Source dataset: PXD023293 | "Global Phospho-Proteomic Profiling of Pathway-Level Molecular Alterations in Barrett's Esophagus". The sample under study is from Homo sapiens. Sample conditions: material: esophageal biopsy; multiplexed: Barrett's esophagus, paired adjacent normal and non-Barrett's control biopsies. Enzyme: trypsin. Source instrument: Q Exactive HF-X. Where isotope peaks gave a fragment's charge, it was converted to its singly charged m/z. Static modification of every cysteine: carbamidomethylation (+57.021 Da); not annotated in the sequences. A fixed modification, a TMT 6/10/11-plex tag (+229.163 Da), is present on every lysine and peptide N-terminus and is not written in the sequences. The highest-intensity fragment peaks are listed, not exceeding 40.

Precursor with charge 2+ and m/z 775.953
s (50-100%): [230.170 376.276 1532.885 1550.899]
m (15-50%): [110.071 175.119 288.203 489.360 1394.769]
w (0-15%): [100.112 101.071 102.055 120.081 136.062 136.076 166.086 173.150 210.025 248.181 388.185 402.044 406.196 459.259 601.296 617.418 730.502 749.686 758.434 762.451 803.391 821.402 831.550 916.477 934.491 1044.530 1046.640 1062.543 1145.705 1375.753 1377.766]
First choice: TQM(+15.99)TNLQLK (high, 98%)
Molecular formula: C61[13C]8H121N15[15N]2O20S; Calculated mass: 1549.8904 Da; Bond coverage: 4 of 8; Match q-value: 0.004; From protein: Zinc finger homeobox protein 3 (ZFHX3, Q15911); Location: 2951-2959; Protein's organism: Homo sapiens; Precursor neutral mass: 1549.891 Da; Order not shown by the fragments: T1-N5
Peak labels: {"1550.899": "precursor", "230.170": "intact tag", "376.276": "y1", "489.360": "y2", "617.418": "y3", "803.391": "b5-H2O", "101.071": "imm. Q", "730.502": "y4", "1062.543": "b7", "1044.530": "b7-H2O", "821.402": "b5", "916.477": "b6-H2O", "934.491": "b6"}